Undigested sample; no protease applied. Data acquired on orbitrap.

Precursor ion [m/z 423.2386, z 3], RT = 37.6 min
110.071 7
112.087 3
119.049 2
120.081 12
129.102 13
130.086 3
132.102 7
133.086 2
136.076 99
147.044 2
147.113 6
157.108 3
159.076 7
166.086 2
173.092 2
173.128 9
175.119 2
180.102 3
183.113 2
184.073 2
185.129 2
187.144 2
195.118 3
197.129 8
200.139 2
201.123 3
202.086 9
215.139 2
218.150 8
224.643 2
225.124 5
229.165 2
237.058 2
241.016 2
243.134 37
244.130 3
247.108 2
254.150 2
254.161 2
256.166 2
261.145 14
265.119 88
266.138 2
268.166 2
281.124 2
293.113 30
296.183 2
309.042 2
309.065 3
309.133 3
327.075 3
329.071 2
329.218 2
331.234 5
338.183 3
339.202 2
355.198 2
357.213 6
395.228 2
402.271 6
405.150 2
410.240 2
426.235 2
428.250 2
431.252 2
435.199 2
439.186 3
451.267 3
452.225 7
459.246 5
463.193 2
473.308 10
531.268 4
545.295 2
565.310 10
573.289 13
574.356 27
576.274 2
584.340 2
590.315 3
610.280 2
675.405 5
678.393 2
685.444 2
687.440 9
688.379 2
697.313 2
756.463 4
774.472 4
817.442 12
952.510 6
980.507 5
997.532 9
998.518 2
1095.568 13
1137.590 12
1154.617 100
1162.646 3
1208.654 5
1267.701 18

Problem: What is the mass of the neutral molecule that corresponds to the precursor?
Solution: 1266.694 Da, the result of (m/z minus 1.00728) times 3.

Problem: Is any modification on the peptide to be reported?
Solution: No reportable modification.

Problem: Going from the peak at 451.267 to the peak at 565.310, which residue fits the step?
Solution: The distance between the peaks is 114.043, which fits the residue mass of asparagine (N), 114.043.

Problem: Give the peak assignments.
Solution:
y(1) +I: 132.102
y(3) +YR: 451.267
y(4) +N: 565.310
y(5) +I: 678.393
b(2)++ +RR: 157.108
b(4) +YN: 590.315
b(6) +IN: 817.442
b(7) +Y: 980.507
b(2)-NH3: 296.183
b(3)-NH3: 459.246
b(4)-NH3: 573.289
a(7): 952.510
prec: 1267.701
imm R-NH3: 112.087
imm Y: 136.076

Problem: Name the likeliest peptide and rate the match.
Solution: RRYNINYRI, very high, 99%

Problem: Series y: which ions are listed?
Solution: y1, y3, y4 and y5.

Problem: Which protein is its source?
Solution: Transcription factor EC (TFEC, O14948), residues 151 to 159.

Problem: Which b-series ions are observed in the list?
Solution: b2, b4, b6 and b7.